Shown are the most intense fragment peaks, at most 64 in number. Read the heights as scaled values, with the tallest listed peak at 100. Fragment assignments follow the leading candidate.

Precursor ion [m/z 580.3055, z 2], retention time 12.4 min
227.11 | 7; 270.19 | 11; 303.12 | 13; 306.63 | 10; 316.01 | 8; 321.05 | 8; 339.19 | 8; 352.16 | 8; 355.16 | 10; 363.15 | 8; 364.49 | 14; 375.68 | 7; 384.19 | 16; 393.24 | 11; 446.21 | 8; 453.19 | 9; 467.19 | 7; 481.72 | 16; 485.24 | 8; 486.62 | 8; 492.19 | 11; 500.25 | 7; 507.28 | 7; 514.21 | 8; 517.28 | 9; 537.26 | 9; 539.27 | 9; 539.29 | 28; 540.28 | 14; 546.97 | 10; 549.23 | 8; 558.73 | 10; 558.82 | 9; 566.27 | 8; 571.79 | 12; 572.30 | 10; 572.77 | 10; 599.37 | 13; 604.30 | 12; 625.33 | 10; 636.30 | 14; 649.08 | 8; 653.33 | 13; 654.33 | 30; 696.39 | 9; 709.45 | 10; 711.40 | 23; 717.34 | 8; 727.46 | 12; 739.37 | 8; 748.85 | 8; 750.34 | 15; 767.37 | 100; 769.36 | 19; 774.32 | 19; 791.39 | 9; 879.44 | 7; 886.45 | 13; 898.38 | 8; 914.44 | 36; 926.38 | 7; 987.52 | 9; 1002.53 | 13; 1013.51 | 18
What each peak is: 393.24 y3 | 507.28 y4 | 270.19 b2 | 539.29 b5 | 653.33 b6 | 767.37 b7 | 384.19 b7++ | 914.44 b8 | 1013.51 b9 | 604.30 y5-NH3 | 636.30 b6-NH3 | 750.34 b7-NH3 | 375.68 b7-NH3++ | 886.45 a8 | 571.79 precursor-NH3++
Best candidate: RIPGN[Deamidated]NNFVK, probability 0.85; else RIPGNN[Deamidated]NFVK, probability 0.05
The fragments leave the site open.
Monoisotopic mass: 1158.6146 Da
Precursor error: -15.6 ppm
Explained intensity: 38%
Bond coverage: 6 of 9
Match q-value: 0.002
Residues the ladder does not order: R1-I2, P3-N5

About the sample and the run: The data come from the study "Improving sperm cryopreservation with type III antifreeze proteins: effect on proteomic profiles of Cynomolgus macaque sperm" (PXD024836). The sample: organism: Macaca fascicularis; material: sperm. Cleavage enzyme: trypsin. Analysis was carried out on timsTOF Pro.